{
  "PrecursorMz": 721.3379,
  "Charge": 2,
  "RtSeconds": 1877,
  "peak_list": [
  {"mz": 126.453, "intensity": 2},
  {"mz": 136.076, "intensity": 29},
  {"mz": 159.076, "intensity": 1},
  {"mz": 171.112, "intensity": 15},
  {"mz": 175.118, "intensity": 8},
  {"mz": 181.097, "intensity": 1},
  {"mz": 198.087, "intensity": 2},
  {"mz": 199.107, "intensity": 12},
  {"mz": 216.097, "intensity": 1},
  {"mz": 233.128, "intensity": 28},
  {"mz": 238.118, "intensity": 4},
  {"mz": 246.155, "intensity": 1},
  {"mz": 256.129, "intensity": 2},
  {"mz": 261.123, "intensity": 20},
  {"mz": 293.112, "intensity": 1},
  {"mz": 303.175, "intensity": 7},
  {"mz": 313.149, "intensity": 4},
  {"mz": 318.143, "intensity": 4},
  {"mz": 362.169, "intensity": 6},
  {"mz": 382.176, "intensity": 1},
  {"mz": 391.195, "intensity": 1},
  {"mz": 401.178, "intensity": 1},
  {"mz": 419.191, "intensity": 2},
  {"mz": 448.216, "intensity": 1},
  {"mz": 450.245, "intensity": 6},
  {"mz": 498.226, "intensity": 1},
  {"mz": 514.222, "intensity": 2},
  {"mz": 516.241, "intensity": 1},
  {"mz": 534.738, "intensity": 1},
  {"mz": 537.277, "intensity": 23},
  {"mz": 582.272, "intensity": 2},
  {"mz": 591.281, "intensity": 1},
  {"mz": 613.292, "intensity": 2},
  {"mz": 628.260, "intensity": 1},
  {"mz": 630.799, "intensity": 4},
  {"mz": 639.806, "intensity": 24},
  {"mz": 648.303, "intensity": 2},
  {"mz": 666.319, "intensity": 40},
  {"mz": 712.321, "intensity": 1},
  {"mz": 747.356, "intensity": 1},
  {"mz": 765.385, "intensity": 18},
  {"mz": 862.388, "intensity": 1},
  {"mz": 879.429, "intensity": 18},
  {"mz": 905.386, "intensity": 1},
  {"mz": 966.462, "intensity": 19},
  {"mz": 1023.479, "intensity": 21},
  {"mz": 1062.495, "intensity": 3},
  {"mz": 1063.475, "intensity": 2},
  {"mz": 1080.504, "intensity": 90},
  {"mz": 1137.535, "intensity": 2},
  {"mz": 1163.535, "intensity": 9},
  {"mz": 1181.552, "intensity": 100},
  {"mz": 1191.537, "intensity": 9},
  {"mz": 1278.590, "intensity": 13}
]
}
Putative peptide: YPTGGSNVESFGAR 0.99
Error: -1.5 ppm; Explained intensity: 95%; Cleavages seen: 13 of 13; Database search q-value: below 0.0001; Protein: 3-phytase (SMACR_02975, A0A8S8ZYR7); Position in protein: 208-221; Taxon: Sordaria macrospora
Fragment matches:
136.08 → immonium Y
159.08 → internal-TG
171.11 → internal-PT-CO
175.12 → y1
181.10 → internal-PT-H2O
198.09 → internal-TGG-H2O
199.11 → internal-PT
216.10 → internal-TGG
233.13 → a2
238.12 → internal-PTG-H2O
246.16 → y2
256.13 → internal-PTG
261.12 → b2
303.18 → y3
313.15 → internal-PTGG
362.17 → b3
391.20 → a4
401.18 → b4-H2O
419.19 → b4
450.25 → y4
514.22 → internal-PTGGSN
537.28 → y5
582.27 → y12-H2O^2
591.28 → y12^2
630.80 → y13-H2O^2
639.81 → y13^2
648.30 → y6-H2O
666.32 → y6
765.39 → y7
879.43 → y8
966.46 → y9
1023.48 → y10
1062.50 → y11-H2O
1063.48 → y11-NH3
1080.50 → y11
1163.54 → y12-H2O
1181.55 → y12
1278.59 → y13

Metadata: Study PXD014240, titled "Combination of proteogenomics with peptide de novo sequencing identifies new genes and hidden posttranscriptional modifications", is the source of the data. organism=Sordaria macrospora. Recorded for this sample: strain: R19027 (wild type); genotype: wild type; genome: PRJNA391581; material: mycelium; time: 7 days; medium: BMM liquid medium; method: trypsin digestion, pH 8. Digestion enzyme: trypsin.